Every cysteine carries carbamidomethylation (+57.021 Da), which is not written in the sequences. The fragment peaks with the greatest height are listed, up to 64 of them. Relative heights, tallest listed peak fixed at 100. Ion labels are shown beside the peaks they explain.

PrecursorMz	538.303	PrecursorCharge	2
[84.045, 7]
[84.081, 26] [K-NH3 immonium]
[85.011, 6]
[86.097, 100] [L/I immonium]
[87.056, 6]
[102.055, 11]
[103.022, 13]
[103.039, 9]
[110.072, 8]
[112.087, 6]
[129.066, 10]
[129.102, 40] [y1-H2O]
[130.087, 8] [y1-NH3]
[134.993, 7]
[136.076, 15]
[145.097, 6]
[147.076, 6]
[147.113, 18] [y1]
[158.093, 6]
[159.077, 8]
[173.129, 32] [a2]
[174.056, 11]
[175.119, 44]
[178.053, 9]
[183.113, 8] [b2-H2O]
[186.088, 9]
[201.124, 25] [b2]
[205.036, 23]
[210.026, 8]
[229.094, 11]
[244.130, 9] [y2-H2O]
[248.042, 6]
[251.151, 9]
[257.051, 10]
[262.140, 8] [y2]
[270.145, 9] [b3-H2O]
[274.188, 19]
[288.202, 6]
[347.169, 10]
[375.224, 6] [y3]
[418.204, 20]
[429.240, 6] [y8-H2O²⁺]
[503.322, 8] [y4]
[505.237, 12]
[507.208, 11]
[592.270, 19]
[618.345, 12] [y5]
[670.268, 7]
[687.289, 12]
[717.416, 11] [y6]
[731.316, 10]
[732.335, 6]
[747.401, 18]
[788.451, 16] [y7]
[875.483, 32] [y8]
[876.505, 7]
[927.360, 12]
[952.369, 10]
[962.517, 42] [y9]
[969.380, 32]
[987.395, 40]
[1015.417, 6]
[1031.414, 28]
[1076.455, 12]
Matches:
* ISSAVDKLDK	almost certain
Theoretical neutral mass: 1074.5921 Da | Share of listed intensity explained: 43% | Cleavages seen: 9 of 9 | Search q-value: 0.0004 | From protein: Histidine--tRNA ligase, mitochondrial (HTS1, P07263) | Observed mass: 1074.591 Da | Stretches of unproven order: none

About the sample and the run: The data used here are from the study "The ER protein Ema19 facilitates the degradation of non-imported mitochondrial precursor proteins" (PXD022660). Species in the dataset: Chlamydomonas reinhardtii and Saccharomyces cerevisiae. Experimental condition: material: cell lysate; medium: full medium with 2% glucose; extract: GFP-Trap co-immunoprecipitation, on-bead tryptic digest. The digest was prepared with trypsin. Note that the instrument was Q Exactive HF. Multiply charged fragments may be listed at their singly charged m/z, since the data were charge-deconvoluted.